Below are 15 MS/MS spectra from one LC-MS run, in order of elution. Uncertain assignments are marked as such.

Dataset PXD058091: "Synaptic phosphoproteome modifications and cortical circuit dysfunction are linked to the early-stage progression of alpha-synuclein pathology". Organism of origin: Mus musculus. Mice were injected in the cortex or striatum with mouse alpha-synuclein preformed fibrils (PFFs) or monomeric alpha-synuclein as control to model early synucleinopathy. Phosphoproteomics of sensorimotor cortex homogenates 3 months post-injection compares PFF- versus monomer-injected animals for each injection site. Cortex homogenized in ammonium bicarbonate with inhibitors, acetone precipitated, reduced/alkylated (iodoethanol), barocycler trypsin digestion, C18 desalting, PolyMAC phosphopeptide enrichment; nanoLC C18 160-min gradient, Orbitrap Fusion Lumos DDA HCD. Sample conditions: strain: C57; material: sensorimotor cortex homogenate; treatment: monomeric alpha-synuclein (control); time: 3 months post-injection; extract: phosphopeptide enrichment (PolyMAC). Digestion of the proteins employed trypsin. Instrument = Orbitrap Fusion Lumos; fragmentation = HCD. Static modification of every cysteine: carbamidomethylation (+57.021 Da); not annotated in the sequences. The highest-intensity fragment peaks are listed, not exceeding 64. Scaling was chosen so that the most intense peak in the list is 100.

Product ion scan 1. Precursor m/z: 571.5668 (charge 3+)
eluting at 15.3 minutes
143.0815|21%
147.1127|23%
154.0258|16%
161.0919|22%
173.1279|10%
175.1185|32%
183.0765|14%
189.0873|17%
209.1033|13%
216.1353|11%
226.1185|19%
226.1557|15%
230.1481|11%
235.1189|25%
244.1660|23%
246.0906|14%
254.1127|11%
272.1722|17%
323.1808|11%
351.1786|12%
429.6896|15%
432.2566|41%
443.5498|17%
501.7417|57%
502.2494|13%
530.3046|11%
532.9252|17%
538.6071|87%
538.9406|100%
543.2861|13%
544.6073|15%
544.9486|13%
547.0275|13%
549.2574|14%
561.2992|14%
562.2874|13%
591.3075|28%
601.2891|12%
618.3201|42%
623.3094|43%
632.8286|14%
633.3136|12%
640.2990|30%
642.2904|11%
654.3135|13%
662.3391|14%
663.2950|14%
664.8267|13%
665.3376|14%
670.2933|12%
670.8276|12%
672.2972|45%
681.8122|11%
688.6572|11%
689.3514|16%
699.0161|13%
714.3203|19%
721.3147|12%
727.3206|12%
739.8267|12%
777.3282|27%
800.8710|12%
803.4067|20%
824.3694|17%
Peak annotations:
147.1127	y(1)
670.2933	y(6)
727.3206	y(7)
824.3694	y(8)
672.2972	y(12)(2+)
189.0873	b(2)
623.3094	y(12)-H3PO4(2+)
640.2990	y(12)-CH4SO(2+)
663.2950	y(12)-H2O(2+)
161.0919	a(2)
Candidate: TST(ph)PVRS(ph)PGGSTM(ox)MK
Probability correct: 0.45
Alternatives: TST(ph)PVRS(ph)PGGSTMM(ox)K 0.40

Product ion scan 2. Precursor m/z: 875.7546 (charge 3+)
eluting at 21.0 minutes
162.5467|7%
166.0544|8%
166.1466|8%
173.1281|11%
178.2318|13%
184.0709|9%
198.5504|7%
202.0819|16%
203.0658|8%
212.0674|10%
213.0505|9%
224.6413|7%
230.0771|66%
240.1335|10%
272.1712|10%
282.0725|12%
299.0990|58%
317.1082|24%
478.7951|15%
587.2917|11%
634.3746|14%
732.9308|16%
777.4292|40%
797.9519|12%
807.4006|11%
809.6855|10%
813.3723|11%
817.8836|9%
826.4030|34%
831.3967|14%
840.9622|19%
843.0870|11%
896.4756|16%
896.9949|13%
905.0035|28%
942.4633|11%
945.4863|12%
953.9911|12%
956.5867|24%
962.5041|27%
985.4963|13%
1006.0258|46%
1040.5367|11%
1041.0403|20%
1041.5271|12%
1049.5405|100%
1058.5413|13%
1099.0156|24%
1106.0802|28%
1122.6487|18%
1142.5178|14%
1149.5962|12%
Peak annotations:
634.3746	y(5)
956.5867	y(8)
478.7951	y(8)(2+)
953.9911	y(16)(2+)
230.0771	b(2)
317.1082	b(3)
1122.6487	y(10)-H3PO4
732.9308	y(13)-H3PO4(2+)
840.9622	y(15)-H3PO4(2+)
905.0035	y(16)-H3PO4(2+)
945.4863	y(16)-NH3(2+)
962.5041	y(17)-H3PO4(2+)
1006.0258	y(18)-H3PO4(2+)
1049.5405	y(19)-H3PO4(2+)
1106.0802	y(20)-H3PO4(2+)
1149.5962	y(21)-H3PO4(2+)
212.0674	b(2)-H2O
213.0505	b(2)-NH3
299.0990	b(3)-H2O
202.0819	a(2)
843.0870	p-H3PO4(3+)
203.0658	internal DS
Candidate: NDSLSSDQSESVRPS(ph)PPKPHRPK
Probability correct: 0.95
Modified residues: phosphorylation on S15; Error: +2.9 ppm; Explained intensity: 59%

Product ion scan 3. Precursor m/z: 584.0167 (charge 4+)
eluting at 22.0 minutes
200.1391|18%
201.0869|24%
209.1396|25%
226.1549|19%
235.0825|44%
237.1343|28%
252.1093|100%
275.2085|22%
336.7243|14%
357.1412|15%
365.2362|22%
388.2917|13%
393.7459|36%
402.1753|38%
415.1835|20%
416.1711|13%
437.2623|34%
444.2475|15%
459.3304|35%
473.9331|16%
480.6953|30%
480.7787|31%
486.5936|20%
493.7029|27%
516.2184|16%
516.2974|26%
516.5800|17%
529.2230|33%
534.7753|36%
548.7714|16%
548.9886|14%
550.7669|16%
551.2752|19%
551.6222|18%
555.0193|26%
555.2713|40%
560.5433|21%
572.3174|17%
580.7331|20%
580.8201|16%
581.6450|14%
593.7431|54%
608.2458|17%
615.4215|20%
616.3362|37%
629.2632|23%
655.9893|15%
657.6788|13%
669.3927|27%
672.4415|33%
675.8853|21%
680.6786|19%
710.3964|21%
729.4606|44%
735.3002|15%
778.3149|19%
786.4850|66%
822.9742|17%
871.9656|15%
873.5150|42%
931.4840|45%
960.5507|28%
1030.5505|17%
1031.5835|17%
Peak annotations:
275.2085	y(2)
388.2917	y(3)
459.3304	y(4)
615.4215	y(6)
672.4415	y(7)
336.7243	y(7)(2+)
729.4606	y(8)
365.2362	y(8)(2+)
786.4850	y(9)
393.7459	y(9)(2+)
873.5150	y(10)
437.2623	y(10)(2+)
960.5507	y(11)
480.7787	y(11)(2+)
1031.5835	y(12)
516.2974	y(12)(2+)
580.8201	y(13)(2+)
616.3362	y(14)(2+)
486.5936	y(16)(3+)
252.1093	b(2)
608.2458	b(6)
235.0825	b(2)-NH3
778.3149	b(8)-H3PO4
201.0869	internal EA
357.1412	internal PGSD
Candidate: NHPGSDTS(ph)PEAEASSGGGGVALKK
Probability correct: 0.70
Alternatives: NHPGSDT(ph)SPEAEASSGGGGVALKK 0.25

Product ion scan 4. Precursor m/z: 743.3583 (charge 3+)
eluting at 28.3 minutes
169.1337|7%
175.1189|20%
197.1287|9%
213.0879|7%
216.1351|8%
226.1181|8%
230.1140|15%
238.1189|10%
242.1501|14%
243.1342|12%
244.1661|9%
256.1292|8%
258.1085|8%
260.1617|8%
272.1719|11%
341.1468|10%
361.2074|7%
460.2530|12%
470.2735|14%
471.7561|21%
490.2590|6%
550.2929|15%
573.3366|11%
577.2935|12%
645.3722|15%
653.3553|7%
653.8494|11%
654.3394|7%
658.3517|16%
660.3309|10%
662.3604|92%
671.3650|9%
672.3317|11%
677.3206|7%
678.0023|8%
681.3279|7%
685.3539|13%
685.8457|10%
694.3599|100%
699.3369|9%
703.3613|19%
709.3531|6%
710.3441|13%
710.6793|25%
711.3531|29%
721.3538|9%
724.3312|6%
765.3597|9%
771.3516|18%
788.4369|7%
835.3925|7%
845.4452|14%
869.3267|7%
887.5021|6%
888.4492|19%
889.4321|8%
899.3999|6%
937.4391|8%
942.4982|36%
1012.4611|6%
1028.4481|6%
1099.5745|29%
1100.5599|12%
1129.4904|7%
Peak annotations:
175.1189	y(1)
470.2735	y(4)
658.3517	y(6)
887.5021	y(8)
1099.5745	y(10)
550.2929	y(10)(2+)
937.4391	y(17)(2+)
197.1287	b(2)
1129.4904	b(11)
888.4492	y(17)-H3PO4(2+)
835.3925	b(9)-H3PO4
169.1337	a(2)
Candidate: VPSAPGQES(ph)PVPDTKSTPPTR
Probability correct: 0.90
Modified residues: phosphorylation on S9; Error: +0.4 ppm; Explained intensity: 17%; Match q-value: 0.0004

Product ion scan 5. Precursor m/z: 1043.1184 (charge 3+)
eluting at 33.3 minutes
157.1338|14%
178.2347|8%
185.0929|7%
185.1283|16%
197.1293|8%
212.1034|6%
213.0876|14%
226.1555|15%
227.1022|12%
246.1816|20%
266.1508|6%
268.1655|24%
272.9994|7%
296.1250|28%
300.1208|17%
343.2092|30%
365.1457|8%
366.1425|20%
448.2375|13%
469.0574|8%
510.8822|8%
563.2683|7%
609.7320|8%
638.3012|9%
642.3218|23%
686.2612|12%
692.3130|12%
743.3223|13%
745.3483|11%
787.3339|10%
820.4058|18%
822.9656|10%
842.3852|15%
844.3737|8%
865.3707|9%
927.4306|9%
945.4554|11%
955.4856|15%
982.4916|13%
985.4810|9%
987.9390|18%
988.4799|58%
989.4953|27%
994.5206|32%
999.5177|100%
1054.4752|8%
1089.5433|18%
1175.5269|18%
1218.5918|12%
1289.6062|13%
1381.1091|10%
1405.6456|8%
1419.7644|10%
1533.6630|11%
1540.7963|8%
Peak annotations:
246.1816	y(2)
448.2375	y(4)
563.2683	y(5)
692.3130	y(6)
820.4058	y(7)
988.4799	y(9)
1089.5433	y(10)
1218.5918	y(11)
1289.6062	y(12)
1533.6630	y(14)
987.9390	y(18)(2+)
1381.1091	y(27)(2+)
185.1283	b(2)
366.1425	b(3)
268.1655	b(3)-H3PO4
1054.4752	b(12)-H3PO4
157.1338	a(2)
300.1208	internal PDS
686.2612	internal PESQED
Candidate: ALT(ph)PDSASSGANPESQEDAETPAKEDSDVK picked at isotope +1
Probability correct: 0.90
Modified residues: phosphorylation on T3; Explained intensity: 37%

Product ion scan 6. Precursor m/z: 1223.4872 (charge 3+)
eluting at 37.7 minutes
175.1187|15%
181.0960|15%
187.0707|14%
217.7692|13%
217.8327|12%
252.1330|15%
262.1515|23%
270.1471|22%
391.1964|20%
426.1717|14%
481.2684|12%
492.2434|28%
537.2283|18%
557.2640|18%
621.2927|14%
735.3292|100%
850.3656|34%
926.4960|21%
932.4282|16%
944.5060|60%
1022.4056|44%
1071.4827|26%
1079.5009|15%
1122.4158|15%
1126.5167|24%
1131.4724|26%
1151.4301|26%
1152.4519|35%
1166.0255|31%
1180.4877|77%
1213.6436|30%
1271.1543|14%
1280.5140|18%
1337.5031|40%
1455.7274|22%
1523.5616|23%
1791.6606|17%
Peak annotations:
175.1187	y(1)
262.1515	y(2)
391.1964	y(3)
492.2434	y(4)
621.2927	y(5)
735.3292	y(7)
850.3656	y(8)
1022.4056	y(10)
1151.4301	y(11)
1337.5031	y(13)
1523.5616	y(15)
944.5060	b(9)
1213.6436	b(12)
557.2640	b(6)-H2O
926.4960	b(9)-H2O
187.0707	internal EG
252.1330	internal PAT-H2O
270.1471	internal PAT
Candidate: LSESSALKQPATPT(ph)AAES(ph)SEGEGEEGDDGGETESR
Probability correct: 0.30
Alternatives: LSESSALKQPATPTAAES(ph)S(ph)EGEGEEGDDGGETESR 0.25; LSESSALKQPATPT(ph)AAESS(ph)EGEGEEGDDGGETESR 0.20; LSESSALKQPAT(ph)PTAAES(ph)SEGEGEEGDDGGETESR 0.05

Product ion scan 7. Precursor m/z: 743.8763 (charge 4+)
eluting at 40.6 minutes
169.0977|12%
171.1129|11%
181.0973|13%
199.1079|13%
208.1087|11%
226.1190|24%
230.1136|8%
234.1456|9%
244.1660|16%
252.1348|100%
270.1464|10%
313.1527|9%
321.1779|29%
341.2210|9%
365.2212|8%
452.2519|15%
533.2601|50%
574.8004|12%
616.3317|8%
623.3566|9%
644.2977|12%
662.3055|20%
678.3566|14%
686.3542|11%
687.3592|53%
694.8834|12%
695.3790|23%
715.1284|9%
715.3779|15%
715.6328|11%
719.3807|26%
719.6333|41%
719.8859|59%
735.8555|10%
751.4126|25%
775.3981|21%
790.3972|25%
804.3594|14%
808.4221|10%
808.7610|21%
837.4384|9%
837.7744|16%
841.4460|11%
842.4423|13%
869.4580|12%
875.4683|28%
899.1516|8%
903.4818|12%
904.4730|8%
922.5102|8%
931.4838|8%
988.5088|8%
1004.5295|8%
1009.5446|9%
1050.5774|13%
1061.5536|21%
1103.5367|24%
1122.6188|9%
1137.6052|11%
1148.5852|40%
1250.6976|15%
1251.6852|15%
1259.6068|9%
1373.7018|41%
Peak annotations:
234.1456	y(2)
321.1779	y(3)
533.2601	y(5)
662.3055	y(6)
790.3972	y(7)
903.4818	y(8)
1004.5295	y(9)
1061.5536	y(10)
1148.5852	y(11)
574.8004	y(11)(2+)
1373.7018	y(13)
687.3592	y(13)(2+)
808.4221	y(22)(3+)
199.1079	b(2)
270.1464	b(3)
644.2977	y(6)-H2O
1259.6068	y(12)-NH3
181.0973	b(2)-H2O
252.1348	b(3)-H2O
365.2212	b(4)-H2O
452.2519	b(5)-H3PO4
623.3566	b(12)-H3PO4(2+)
751.4126	b(14)-H3PO4(2+)
171.1129	a(2)
719.3807	p-H3PO4(4+)
169.0977	internal PA
226.1190	internal PQ
230.1136	internal TQ
313.1527	internal PQS
719.6333	p-H3PO4(4+) isotope
719.8859	p-H3PO4(4+) 2nd isotope
808.7610	y(22)(3+) isotope
Candidate: TPALS(ph)PQRPLTTQQPQSGTLKEPDSSK
Probability correct: 0.60
Alternatives: TPALSPQRPLT(ph)TQQPQSGTLKEPDSSK 0.20; TPALSPQRPLTT(ph)QQPQSGTLKEPDSSK 0.10

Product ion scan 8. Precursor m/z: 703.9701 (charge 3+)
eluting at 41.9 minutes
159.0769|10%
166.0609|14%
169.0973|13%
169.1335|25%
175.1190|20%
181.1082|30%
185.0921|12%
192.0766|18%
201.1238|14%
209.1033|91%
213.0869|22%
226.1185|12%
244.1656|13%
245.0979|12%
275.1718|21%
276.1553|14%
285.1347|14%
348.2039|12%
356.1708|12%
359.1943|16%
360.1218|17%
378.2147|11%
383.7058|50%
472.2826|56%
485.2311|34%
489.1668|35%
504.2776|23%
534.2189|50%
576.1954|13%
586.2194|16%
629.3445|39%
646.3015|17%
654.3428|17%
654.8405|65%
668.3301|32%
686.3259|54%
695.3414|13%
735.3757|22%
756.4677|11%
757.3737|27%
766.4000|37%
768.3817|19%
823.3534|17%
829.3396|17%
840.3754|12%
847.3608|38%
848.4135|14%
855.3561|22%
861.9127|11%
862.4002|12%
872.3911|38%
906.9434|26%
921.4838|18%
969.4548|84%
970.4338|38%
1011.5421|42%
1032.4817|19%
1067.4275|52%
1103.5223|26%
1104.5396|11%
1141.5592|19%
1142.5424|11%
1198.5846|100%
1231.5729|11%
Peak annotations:
276.1553	y(2)
472.2826	y(4)
855.3561	y(7)
1067.4275	y(9)
534.2189	y(9)(2+)
159.0769	b(2)
359.1943	b(4)
847.3608	b(8)
757.3737	y(7)-H3PO4
872.3911	y(8)-H3PO4
969.4548	y(9)-H3PO4
485.2311	y(9)-H3PO4(2+)
829.3396	b(8)-H2O
244.1656	a(3)
360.1218	internal PM(ox)D
489.1668	internal PM(ox)DE
586.2194	internal PM(ox)DEP
Candidate: ASLSPM(ox)DEPVPDSES(ph)PVEK
Probability correct: 0.80
Alternatives: ASLSPM(ox)DEPVPDS(ph)ESPVEK 0.05

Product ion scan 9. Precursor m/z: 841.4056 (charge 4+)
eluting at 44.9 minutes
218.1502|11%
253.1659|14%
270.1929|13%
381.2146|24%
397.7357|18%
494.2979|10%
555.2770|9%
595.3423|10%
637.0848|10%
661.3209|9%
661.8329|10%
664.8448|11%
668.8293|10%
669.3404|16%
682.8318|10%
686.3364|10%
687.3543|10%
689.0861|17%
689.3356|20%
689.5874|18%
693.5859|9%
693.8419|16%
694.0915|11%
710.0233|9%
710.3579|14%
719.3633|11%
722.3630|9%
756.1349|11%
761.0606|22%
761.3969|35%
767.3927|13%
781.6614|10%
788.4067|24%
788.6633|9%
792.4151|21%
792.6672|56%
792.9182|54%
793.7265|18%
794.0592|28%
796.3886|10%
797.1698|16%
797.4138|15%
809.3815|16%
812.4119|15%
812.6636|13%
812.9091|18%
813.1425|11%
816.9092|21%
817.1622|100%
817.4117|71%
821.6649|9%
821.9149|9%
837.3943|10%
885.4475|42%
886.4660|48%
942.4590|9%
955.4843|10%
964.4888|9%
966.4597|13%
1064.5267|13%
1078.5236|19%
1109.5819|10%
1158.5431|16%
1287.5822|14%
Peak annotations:
218.1502	y(2)
381.2146	y(3)
494.2979	y(4)
595.3423	y(5)
886.4660	y(8)
270.1929	b(2)
1078.5236	b(19)(2+)
719.3633	b(19)(3+)
1287.5822	b(23)(2+)
955.4843	y(9)-H3PO4
1109.5819	y(11)-H3PO4
253.1659	b(2)-NH3
397.7357	b(7)-H3PO4(2+)
687.3543	b(12)-H3PO4(2+)
816.9092	p-H3PO4(4+)
669.3404	internal PGHTIY
Candidate: LRPTRTS(ph)SESIYSRPGSSIPGS(ph)PGHTIYAK
Probability correct: 0.25
Alternatives: LRPT(ph)RTSSESIYSRPGSSIPGS(ph)PGHTIYAK 0.10; LRPTRT(ph)SSESIYSRPGSSIPGS(ph)PGHTIYAK 0.10; LRPTRTSSES(ph)IYSRPGSSIPGS(ph)PGHTIYAK 0.10

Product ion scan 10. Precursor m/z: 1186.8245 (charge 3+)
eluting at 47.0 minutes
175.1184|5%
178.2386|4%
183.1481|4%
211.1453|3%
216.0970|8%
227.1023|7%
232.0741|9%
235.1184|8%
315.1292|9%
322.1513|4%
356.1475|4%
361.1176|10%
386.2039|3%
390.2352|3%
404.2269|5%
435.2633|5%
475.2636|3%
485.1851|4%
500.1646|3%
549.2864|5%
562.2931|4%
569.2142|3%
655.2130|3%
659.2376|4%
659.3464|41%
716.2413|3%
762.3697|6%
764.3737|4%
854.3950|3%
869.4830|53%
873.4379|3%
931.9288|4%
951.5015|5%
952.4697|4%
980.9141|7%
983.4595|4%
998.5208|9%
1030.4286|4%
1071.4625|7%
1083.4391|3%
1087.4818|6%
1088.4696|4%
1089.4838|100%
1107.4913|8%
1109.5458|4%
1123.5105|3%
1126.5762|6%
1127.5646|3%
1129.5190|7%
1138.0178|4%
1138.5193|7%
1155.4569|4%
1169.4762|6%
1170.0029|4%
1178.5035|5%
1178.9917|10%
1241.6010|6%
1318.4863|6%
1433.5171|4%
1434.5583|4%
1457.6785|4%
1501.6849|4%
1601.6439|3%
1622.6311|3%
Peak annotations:
175.1184	y(1)
404.2269	y(4)
475.2636	y(5)
562.2931	y(6)
659.3464	y(7)
869.4830	y(9)
998.5208	y(10)
1126.5762	y(11)
1241.6010	y(12)
1457.6785	y(14)
216.0970	b(2)
1155.4569	b(10)
1433.5171	b(12)
1109.5458	y(11)-NH3
1601.6439	b(14)-H2O
Candidate: SQSELDDQHDYDSVAS(ph)DEDTDQEPLPSAGATR
Probability correct: 0.40
Alternatives: SQSELDDQHDYDS(ph)VASDEDTDQEPLPSAGATR 0.40; SQS(ph)ELDDQHDYDSVASDEDTDQEPLPSAGATR 0.10

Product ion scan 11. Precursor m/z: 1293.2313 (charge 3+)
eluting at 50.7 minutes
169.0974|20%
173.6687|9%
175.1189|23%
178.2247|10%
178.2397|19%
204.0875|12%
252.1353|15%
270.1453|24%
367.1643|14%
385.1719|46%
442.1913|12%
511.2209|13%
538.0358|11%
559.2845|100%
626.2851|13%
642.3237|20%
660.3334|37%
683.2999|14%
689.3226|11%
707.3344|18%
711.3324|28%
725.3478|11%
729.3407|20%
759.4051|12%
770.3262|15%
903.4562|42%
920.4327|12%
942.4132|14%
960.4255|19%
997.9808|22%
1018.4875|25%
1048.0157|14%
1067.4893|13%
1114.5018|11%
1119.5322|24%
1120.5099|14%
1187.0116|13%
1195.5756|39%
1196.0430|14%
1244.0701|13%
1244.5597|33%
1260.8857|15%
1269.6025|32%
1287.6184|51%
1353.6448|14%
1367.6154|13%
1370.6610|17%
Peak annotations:
175.1189	y(1)
559.2845	y(5)
660.3334	y(6)
759.4051	y(7)
903.4562	y(9)
1018.4875	y(10)
1119.5322	y(11)
1287.6184	y(13)
960.4255	b(11)
642.3237	y(6)-H2O
1269.6025	y(13)-H2O
1370.6610	y(14)-H3PO4
1187.0116	y(23)-NH3(2+)
626.2851	b(7)-H2O
683.2999	b(8)-H2O
770.3262	b(9)-H2O
942.4132	b(11)-H2O
169.0974	internal PA
252.1353	internal ATP-H2O
270.1453	internal ATP
385.1719	internal PATD
442.1913	internal PATDG
Candidate: SATPATDGSATPATDGSVT(ph)PATDGSIT(ph)PATDGSVTPATDR
Probability correct: 0.30
Alternatives: SAT(ph)PATDGSATPATDGSVTPATDGSIT(ph)PATDGSVTPATDR 0.15; SATPATDGSATPATDGS(ph)VTPATDGSIT(ph)PATDGSVTPATDR 0.10; S(ph)ATPATDGSATPATDGSVTPATDGSIT(ph)PATDGSVTPATDR 0.10

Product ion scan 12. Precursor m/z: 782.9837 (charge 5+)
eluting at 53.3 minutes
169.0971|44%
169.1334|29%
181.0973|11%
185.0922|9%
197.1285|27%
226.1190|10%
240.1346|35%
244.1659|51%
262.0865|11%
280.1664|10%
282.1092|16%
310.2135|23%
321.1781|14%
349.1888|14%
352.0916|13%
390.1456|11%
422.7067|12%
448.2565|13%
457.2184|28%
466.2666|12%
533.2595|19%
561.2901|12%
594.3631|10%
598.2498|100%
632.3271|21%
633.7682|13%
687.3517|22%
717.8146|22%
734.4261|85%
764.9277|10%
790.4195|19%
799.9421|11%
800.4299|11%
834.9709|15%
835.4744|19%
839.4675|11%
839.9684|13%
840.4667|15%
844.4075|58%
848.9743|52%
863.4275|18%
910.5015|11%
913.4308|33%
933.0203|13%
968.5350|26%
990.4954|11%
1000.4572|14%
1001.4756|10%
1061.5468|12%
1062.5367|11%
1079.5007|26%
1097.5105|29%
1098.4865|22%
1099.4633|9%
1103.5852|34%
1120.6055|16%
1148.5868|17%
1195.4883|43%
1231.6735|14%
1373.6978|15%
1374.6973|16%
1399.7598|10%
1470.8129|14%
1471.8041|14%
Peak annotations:
321.1781	y(3)
533.2595	y(5)
1061.5468	y(10)
1148.5868	y(11)
1373.6978	y(13)
687.3517	y(13)(2+)
262.0865	b(2)
390.1456	b(3)
1374.6973	y(13) isotope
Candidate: M(ox)NQLLSRT(ph)PALS(ph)PQRPLTTQQPQSGTLKEPDSSK
Probability correct: 0.25
Alternatives: M(ox)NQLLS(ph)RTPALS(ph)PQRPLTTQQPQSGTLKEPDSSK 0.15; M(ox)NQLLS(ph)RT(ph)PALSPQRPLTTQQPQSGTLKEPDSSK 0.05

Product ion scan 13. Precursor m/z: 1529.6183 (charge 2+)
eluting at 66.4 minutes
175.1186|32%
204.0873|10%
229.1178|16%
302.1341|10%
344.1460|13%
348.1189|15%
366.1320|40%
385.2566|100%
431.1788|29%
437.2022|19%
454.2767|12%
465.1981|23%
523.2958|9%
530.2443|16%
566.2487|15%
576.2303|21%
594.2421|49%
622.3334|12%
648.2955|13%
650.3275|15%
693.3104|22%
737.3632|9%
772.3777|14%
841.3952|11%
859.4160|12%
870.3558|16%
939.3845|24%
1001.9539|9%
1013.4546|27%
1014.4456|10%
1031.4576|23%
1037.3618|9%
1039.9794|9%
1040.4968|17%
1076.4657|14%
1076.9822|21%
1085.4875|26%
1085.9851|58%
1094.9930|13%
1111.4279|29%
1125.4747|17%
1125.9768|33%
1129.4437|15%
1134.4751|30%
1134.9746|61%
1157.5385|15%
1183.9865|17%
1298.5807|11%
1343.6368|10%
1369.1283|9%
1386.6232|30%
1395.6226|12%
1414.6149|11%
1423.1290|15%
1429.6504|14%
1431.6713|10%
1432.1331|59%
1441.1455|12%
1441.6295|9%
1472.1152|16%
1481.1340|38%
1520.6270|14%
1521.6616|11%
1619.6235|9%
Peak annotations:
175.1186	y(1)
385.2566	y(3)
870.3558	y(7)
1129.4437	y(10)
366.1320	b(3)
465.1981	b(4)
594.2421	b(5)
693.3104	b(6)
1429.6504	b(14)
454.2767	y(4)-H3PO4
772.3777	y(7)-H3PO4
859.4160	y(8)-H3PO4
939.3845	y(8)-H2O
1031.4576	y(10)-H3PO4
1111.4279	y(10)-H2O
1134.4751	y(22)-H3PO4(2+)
348.1189	b(3)-H2O
576.2303	b(5)-H2O
437.2022	a(4)
566.2487	a(5)
1520.6270	p-H2O(2+)
302.1341	internal SDV
344.1460	internal DVE
431.1788	internal SDVE
1134.9746	y(22)-H3PO4(2+) isotope
Candidate: YSDVEVPASVTGHSFAS(ph)DGDSGTCS(ph)PLR
Probability correct: 0.55
Alternatives: YSDVEVPASVTGHS(ph)FASDGDSGTCS(ph)PLR 0.15; YSDVEVPASVTGHSFASDGDS(ph)GTCS(ph)PLR 0.10

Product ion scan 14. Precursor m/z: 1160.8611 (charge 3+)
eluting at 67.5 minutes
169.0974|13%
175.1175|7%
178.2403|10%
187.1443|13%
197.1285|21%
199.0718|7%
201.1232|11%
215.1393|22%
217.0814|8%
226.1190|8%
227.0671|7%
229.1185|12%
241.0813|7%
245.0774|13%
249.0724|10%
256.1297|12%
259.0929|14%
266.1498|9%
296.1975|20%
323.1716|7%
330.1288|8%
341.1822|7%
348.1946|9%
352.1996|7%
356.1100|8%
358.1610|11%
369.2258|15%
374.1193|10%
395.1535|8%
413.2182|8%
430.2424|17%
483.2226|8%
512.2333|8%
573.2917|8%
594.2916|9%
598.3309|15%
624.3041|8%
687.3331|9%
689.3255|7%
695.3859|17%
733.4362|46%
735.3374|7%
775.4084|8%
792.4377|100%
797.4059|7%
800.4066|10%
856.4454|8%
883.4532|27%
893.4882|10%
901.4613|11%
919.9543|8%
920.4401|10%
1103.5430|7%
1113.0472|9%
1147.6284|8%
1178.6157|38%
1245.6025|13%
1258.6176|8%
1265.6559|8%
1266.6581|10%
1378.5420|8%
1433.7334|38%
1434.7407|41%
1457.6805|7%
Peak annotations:
175.1175	y(1)
430.2424	y(4)
598.3309	y(6)
695.3859	y(7)
348.1946	y(7)(2+)
792.4377	y(8)
893.4882	y(9)
1178.6157	y(12)
1265.6559	y(13)
1433.7334	y(15)
687.3331	b(7)
800.4066	b(8)
901.4613	b(9)
413.2182	y(4)-NH3
775.4084	y(8)-NH3
169.0974	b(2)-NH3
883.4532	b(9)-H2O
1378.5420	b(13)-NH3
187.1443	internal LT-CO
197.1285	internal LT-H2O
201.1232	internal DL-CO
215.1393	internal LT
229.1185	internal DL
256.1297	internal PAS
266.1498	internal PPA
1266.6581	y(13) isotope
1434.7407	y(15) isotope
Candidate: KGTTPSDLTPDDS(ph)PLQS(ph)FPASPTSTPPPAPASR
Probability correct: 0.65
Alternatives: KGTTPSDLT(ph)PDDS(ph)PLQSFPASPTSTPPPAPASR 0.20; KGTTPSDLT(ph)PDDSPLQS(ph)FPASPTSTPPPAPASR 0.05

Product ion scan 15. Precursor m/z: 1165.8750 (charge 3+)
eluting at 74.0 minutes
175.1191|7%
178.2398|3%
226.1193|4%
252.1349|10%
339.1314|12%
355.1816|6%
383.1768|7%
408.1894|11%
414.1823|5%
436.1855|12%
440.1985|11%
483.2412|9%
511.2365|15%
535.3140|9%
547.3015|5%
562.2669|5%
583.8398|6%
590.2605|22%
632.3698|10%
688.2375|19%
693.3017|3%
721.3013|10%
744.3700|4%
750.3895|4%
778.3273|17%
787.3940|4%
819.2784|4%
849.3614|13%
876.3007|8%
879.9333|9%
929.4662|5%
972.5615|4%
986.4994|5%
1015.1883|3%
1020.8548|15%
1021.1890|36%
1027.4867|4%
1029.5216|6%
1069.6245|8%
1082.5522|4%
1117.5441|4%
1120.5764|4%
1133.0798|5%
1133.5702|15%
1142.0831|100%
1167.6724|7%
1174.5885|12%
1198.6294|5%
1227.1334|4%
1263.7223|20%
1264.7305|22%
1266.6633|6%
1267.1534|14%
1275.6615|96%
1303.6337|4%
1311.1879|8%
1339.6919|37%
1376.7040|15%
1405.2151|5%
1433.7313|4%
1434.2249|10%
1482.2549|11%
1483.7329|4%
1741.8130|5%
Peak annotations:
175.1191	y(1)
547.3015	y(5)
972.5615	y(9)
1069.6245	y(10)
535.3140	y(10)(2+)
583.8398	y(11)(2+)
1263.7223	y(12)
632.3698	y(12)(2+)
744.3700	b(6)
1264.7305	y(12) isotope
Candidate: FPVREDLS(ph)DVTDEDT(ph)GPAQPPPPSKLPGAFR
Probability correct: 0.30
Alternatives: FPVREDLS(ph)DVT(ph)DEDTGPAQPPPPSKLPGAFR 0.25; FPVREDLSDVT(ph)DEDT(ph)GPAQPPPPSKLPGAFR 0.05